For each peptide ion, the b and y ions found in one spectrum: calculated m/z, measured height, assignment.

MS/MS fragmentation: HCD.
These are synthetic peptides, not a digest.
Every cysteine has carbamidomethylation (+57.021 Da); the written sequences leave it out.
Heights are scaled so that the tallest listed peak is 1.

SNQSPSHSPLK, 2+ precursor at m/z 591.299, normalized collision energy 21
• 147.113=0.17 "y1"
• 202.082=0.17 "b2"
• 330.141=0.23 "b3"
• 357.250=0.20 "y3"
• 417.173=0.43 "b4"
• 444.282=0.25 "y4"
• 490.762=0.43 "y9++"
• 547.783=0.24 "y10++"
• 738.317=0.11 "b7"
• 765.425=1.00 "y7"
• 825.349=0.14 "b8"
• 852.457=0.58 "y8"
• 980.516=0.17 "y9"
• 1035.485=0.23 "b10"

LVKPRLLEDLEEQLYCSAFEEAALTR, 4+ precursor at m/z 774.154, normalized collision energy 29
• 175.119=0.18 "y1"
• 213.160=0.14 "b2"
• 276.167=0.21 "y2"
• 389.251=0.22 "y3"
• 460.288=0.29 "y4"
• 468.743=0.12 "y8++"
• 479.277=0.04 "b12+++"
• 521.963=0.12 "b13+++"
• 531.325=0.36 "y5"
• 559.658=0.12 "b14+++"
• 589.369=0.06 "b10++"
• 614.012=0.04 "b15+++"
• 627.793=0.08 "y11++"
• 653.890=0.16 "b11++"
• 660.367=0.46 "y6"
• 667.356=0.04 "b16+++"
• 718.411=0.19 "b12++"
• 782.441=1.00 "b13++"
• 789.410=0.55 "y7"
• 838.983=0.82 "b14++"
• 886.102=0.09 "y22+++"
• 920.514=0.29 "b15++"
• 936.479=0.60 "y8"
• 1000.530=0.10 "b16++"
• 1007.516=0.20 "y9"
• 1079.564=0.21 "b18++"
• 1094.548=0.27 "y10"
• 1254.578=0.20 "y11"

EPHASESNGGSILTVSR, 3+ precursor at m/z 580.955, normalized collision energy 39
• 175.119=0.18 "y1"
• 227.103=0.01 "b2"
• 262.151=0.10 "y2"
• 361.219=0.16 "y3"
• 364.162=0.06 "b3"
• 435.199=0.04 "b4"
• 455.188=0.01 "b9++"
• 462.267=0.78 "y4"
• 522.231=0.04 "b5"
• 575.351=1.00 "y5"
• 651.273=0.03 "b6"
• 688.435=0.19 "y6"
• 738.305=0.04 "b7"
• 775.467=0.11 "y7"
• 832.489=0.08 "y8"
• 852.348=0.02 "b8"
• 889.510=0.06 "y9"
• 966.391=0.04 "b10"
• 1053.423=0.05 "b11"
• 1166.507=0.01 "b12"

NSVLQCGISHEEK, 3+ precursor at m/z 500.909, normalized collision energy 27
• 147.113=0.05 "y1"
• 202.082=0.21 "b2"
• 276.155=0.08 "y2"
• 301.151=0.15 "b3"
• 315.148=0.03 "y5++"
• 371.690=0.01 "y6++"
• 400.201=0.03 "y7++"
• 405.198=0.04 "y3"
• 414.235=0.02 "b4"
• 480.216=0.26 "y8++"
• 542.257=0.07 "y4"
• 544.245=0.31 "y9++"
• 600.788=1.00 "y10++"
• 629.289=0.23 "y5"
• 650.322=0.42 "y11++"
• 693.838=0.20 "y12++"
• 742.373=0.04 "y6"
• 799.394=0.15 "y7"
• 959.425=0.34 "y8"
• 1087.484=0.06 "y9"
• 1200.568=0.01 "y10"

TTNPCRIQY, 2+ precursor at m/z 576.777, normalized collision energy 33
• 182.081=0.30 "y1"
• 203.103=0.15 "b2"
• 310.140=0.03 "y2"
• 414.198=0.03 "b4"
• 418.708=0.32 "y6++"
• 475.729=0.04 "y7++"
• 579.325=0.05 "y4"
• 730.330=0.06 "b6"
• 739.356=0.08 "y5"
• 836.408=1.00 "y6"
• 843.414=0.04 "b7"
• 950.451=0.46 "y7"

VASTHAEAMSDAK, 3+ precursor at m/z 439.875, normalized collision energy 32
• 147.113=0.49 "y1"
• 167.092=0.03 "y3++"
• 171.113=0.28 "b2"
• 218.150=0.92 "y2"
• 333.177=0.08 "y3"
• 420.209=0.20 "y4"
• 480.216=1.00 "y9++"
• 530.740=0.24 "y10++"
• 551.249=0.10 "y5"
• 574.256=0.54 "y11++"
• 609.775=0.99 "y12++"
• 622.286=0.24 "y6"
• 751.329=0.33 "y7"
• 822.366=0.62 "y8"
• 959.425=0.14 "y9"

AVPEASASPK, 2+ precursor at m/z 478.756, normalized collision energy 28
• 147.113=0.01 "y1"
• 171.113=0.04 "b2"
• 244.166=0.02 "y2"
• 331.198=0.01 "y3"
• 393.703=1.00 "y8++"
• 402.235=0.01 "y4"
• 443.237=0.01 "y9++"
• 489.267=0.02 "y5"
• 560.304=0.10 "y6"
• 689.346=0.06 "y7"
• 786.399=0.20 "y8"

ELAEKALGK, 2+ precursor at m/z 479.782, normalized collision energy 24
• 147.113=0.12 "y1"
• 204.134=0.27 "y2"
• 243.134=0.37 "b2"
• 258.679=0.01 "y5++"
• 314.171=0.06 "b3"
• 317.218=0.09 "y3"
• 323.200=0.03 "y6++"
• 358.719=0.38 "y7++"
• 388.255=0.19 "y4"
• 415.261=0.40 "y8++"
• 443.214=0.04 "b4"
• 516.350=0.26 "y5"
• 571.309=0.02 "b5"
• 642.346=0.04 "b6"
• 645.393=0.26 "y6"
• 716.430=1.00 "y7"
• 755.430=0.06 "b7"
• 812.451=0.06 "b8"
• 829.514=0.03 "y8"

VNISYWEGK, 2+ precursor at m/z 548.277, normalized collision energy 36
• 147.113=0.08 "y1"
• 204.134=0.40 "y2"
• 214.119=1.00 "b2"
• 327.203=0.06 "b3"
• 333.177=0.38 "y3"
• 519.256=0.44 "y4"
• 682.320=0.30 "y5"
• 769.352=0.67 "y6"
• 882.436=0.27 "y7"
• 892.420=0.03 "b7"
• 996.479=0.15 "y8"

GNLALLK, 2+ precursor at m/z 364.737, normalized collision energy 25
• 147.113=0.67 "y1"
• 172.072=0.78 "b2"
• 222.663=0.01 "y4++"
• 260.197=0.51 "y2"
• 279.205=0.05 "y5++"
• 285.156=0.12 "b3"
• 336.226=0.03 "y6++"
• 356.193=0.04 "b4"
• 373.281=0.88 "y3"
• 444.318=1.00 "y4"
• 469.277=0.02 "b5"
• 557.402=0.81 "y5"
• 671.445=0.01 "y6"

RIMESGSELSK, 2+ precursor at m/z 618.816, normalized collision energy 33
• 147.113=0.20 "y1"
• 234.145=0.42 "y2"
• 270.192=0.01 "b2"
• 347.229=0.11 "y3"
• 381.184=0.01 "b7++"
• 401.233=0.02 "b3"
• 445.705=0.01 "b8++"
• 476.271=0.02 "y4"
• 530.276=0.07 "b4"
• 545.763=0.02 "b10++"
• 563.304=0.01 "y5"
• 617.308=0.03 "b5"
• 620.325=0.01 "y6"
• 674.329=0.10 "b6"
• 707.357=0.02 "y7"
• 761.361=0.16 "b7"
• 836.400=0.01 "y8"
• 890.404=1.00 "b8"
• 967.440=0.02 "y9"
• 1003.488=0.29 "b9"
• 1080.524=0.02 "y10"
• 1090.520=0.16 "b10"

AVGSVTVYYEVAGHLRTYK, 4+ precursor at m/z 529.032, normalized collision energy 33
• 147.113=0.76 "y1"
• 171.113=0.58 "b2"
• 228.134=0.37 "b3"
• 310.176=0.09 "y2"
• 315.166=0.10 "b4"
• 473.267=0.44 "y8++"
• 522.801=0.47 "y9++"
• 567.325=0.25 "y4"
• 587.322=0.78 "y10++"
• 668.854=0.74 "y11++"
• 750.386=1.00 "y12++"
• 799.920=0.48 "y13++"
• 850.444=0.62 "y14++"
• 874.489=0.41 "y7"
• 945.526=0.67 "y8"
• 1044.595=0.23 "y9"

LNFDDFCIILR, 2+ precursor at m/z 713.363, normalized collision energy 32
• 175.119=0.23 "y1"
• 228.134=0.85 "b2"
• 288.203=0.33 "y2"
• 375.203=0.07 "b3"
• 401.287=0.31 "y3"
• 490.230=0.03 "b4"
• 514.371=0.19 "y4"
• 599.800=0.02 "y9++"
• 674.402=0.50 "y5"
• 752.325=0.01 "b6"
• 821.470=0.50 "y6"
• 912.356=0.02 "b7"
• 936.497=0.62 "y7"
• 1025.440=0.01 "b8"
• 1051.524=0.85 "y8"
• 1198.593=1.00 "y9"
• 1312.635=0.14 "y10"

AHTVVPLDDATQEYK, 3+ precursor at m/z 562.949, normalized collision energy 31
• 147.113=0.07 "y1"
• 209.103=0.12 "b2"
• 254.648=0.02 "b5++"
• 284.142=0.01 "y4++"
• 303.174=0.16 "b6++"
• 310.151=0.05 "b3"
• 310.176=0.10 "y2"
• 334.666=0.02 "y5++"
• 359.716=0.01 "b7++"
• 370.185=0.01 "y6++"
• 409.219=0.25 "b4"
• 417.229=0.01 "b8++"
• 427.698=0.01 "y7++"
• 439.219=0.07 "y3"
• 474.743=0.01 "b9++"
• 508.288=1.00 "b5"
• 510.261=0.01 "b10++"
• 560.785=0.01 "b11++"
• 567.277=0.08 "y4"
• 590.280=0.05 "y10++"
• 605.341=0.04 "b6"
• 668.325=0.24 "y5"
• 689.336=0.01 "b13++"
• 689.348=0.01 "y12++"
• 718.425=0.03 "b7"
• 739.362=0.15 "y6"
• 833.452=0.01 "b8"
• 854.389=0.16 "y7"
• 948.479=0.03 "b9"
• 969.416=0.30 "y8"
• 1019.516=0.01 "b10"
• 1082.500=0.05 "y9"
• 1120.563=0.01 "b11"
• 1179.553=0.01 "y10"